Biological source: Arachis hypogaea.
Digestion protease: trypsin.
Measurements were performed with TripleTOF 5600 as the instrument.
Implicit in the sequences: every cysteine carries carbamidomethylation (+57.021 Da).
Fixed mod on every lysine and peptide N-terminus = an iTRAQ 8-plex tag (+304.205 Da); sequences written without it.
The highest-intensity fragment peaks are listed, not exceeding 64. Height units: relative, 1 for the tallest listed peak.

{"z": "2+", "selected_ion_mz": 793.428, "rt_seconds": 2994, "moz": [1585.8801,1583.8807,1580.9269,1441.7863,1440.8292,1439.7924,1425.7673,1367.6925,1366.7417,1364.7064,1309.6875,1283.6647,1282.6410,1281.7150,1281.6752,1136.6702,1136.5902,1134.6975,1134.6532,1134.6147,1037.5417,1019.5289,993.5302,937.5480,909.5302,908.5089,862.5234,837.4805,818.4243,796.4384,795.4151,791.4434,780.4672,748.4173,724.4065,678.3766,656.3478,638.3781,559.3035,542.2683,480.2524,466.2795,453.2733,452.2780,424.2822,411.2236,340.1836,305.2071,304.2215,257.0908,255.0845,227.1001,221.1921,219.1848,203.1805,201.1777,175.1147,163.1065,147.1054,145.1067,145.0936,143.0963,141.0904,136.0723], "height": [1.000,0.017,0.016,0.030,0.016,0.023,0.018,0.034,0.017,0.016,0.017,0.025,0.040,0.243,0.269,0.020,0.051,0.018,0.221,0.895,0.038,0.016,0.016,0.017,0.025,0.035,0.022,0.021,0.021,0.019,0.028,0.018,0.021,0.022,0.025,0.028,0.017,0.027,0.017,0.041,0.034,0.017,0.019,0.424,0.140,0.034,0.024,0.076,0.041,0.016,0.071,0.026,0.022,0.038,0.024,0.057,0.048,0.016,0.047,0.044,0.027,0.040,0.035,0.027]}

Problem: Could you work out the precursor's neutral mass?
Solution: Neutral mass = 2 × (m/z − 1.00728) = 1584.841 Da.

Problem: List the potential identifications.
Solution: FPELAMIYAAR (99%)

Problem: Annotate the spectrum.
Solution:
* 1134.6147 = y10
* 452.2780 = b1
* 424.2822 = a1
* 1037.5417 = y9
* 908.5089 = y8
* 411.2236 = internal PELA
* 480.2524 = y4
* 678.3766 = b3
* 795.4151 = y7
* 340.1836 = internal PEL
* 993.5302 = b6
* 1019.5289 = y9-H2O

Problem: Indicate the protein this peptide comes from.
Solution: CN hydrolase domain-containing protein (Ahy_B10g105925, A0A444X977), residues 262 to 272; number of other genes with the same peptide: 1.

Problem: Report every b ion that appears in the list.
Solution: b1, b3 and b6.

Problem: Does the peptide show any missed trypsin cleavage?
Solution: None present.